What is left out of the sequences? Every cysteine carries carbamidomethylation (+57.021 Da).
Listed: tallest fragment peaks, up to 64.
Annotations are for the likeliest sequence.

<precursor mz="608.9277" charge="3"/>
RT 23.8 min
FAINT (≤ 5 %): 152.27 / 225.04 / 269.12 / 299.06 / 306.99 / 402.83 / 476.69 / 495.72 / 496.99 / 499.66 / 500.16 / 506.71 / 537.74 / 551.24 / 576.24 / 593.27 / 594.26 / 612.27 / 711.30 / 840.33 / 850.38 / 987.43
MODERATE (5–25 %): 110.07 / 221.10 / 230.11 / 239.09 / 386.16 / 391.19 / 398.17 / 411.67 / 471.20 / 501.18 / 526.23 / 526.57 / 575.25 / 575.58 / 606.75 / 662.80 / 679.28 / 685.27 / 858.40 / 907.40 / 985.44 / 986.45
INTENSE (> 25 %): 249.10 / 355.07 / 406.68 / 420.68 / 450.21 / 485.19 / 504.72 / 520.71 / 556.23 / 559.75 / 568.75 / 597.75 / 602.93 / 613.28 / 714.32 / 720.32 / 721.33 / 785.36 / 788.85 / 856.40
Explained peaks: precursor-H2O^3+ = 602.93, b9^2+ = 520.71, b8^2+ = 485.19, y8 = 856.40, b10^2+ = 556.23, y7 = 785.36, y14^2+ = 788.85, y6 = 714.32, y13^2+ = 720.32, y5 = 613.28, y4 = 450.21, b2 = 249.10, b11-H2O^2+ = 597.75, b7^2+ = 420.68, y9 = 985.44, b11^2+ = 606.75, H immonium = 110.07, b3 = 386.16, b7-H2O^2+ = 411.67, y14^3+ iso1 = 526.57, y12^2+ = 662.80, b4 = 501.18, a2 = 221.10, y14^3+ = 526.23, b12-H2O^2+ = 679.28, b6-H2O = 685.27, b7 = 840.33, y11^2+ = 612.27
Match: [Gln->pyro-Glu]-QHHDTTHEAATYGSMR
Match probability: 99%
Alternatives: none
Mods: cyclisation to pyroglutamate on the N-terminus
Elemental formula: C75H109N25O27S
Error: -1.8 ppm
Protein match: BTB/POZ domain-containing protein KCTD3 (KCTD3, Q9Y597)
Taxon: Homo sapiens
Order taken from the database: Q1-H2, T6-H7, G13-R16

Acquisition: The sample originates from Homo sapiens. Spectra were acquired by HCD fragmentation.